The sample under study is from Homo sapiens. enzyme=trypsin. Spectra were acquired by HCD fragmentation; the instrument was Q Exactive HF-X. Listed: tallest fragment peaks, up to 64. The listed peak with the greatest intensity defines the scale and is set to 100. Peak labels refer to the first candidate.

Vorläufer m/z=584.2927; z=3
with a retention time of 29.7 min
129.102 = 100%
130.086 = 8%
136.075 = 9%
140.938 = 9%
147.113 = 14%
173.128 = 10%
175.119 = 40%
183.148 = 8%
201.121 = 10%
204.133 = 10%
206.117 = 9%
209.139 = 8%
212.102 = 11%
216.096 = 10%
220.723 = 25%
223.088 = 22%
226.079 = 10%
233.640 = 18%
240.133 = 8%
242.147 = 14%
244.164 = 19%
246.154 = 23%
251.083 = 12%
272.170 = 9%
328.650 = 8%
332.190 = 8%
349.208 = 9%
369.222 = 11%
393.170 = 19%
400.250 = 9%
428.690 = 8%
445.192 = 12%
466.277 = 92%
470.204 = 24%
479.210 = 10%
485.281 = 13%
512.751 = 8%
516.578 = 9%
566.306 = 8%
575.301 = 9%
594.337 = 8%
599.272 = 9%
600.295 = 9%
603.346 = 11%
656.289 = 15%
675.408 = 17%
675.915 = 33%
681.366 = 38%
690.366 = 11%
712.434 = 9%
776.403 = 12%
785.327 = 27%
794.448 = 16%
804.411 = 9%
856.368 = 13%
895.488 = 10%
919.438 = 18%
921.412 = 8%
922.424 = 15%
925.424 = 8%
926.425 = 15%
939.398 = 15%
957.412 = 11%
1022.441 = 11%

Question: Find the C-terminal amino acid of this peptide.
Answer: R (arginine).

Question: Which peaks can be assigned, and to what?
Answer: 173.128 int(LS-CO), 175.119 y1, 201.121 int(LS), 212.102 int(PGG), 216.096 int(SQ), 233.640 y4++, 272.170 y2, 328.650 b8++, 369.222 y3, 393.170 b9++, 428.690 b10++, 445.192 b5, 466.277 y4, 470.204 b11-H2O++, 479.210 b11++, 594.337 y5, 599.272 b7, 656.289 b8, 681.366 y6, 785.327 b9, 794.448 y7, 856.368 b10, 895.488 y8, 939.398 b11-H2O, 957.412 b11

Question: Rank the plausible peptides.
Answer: ARGGCPGGEATLSQPPPR
Certainty: confident, 99%

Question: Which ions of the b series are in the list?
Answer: b5, b7, b8, b9, b10 and b11.

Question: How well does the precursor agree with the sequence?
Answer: Calculated m/z 584.2933 implies an error of -1.0 ppm.

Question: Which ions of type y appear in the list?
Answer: y1, y2, y3, y4, y5, y6, y7 and y8.

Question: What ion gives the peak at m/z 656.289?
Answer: m/z 656.289 is labelled b8, which refers to the first 8 residues (ARGGCPGG), charge 1+.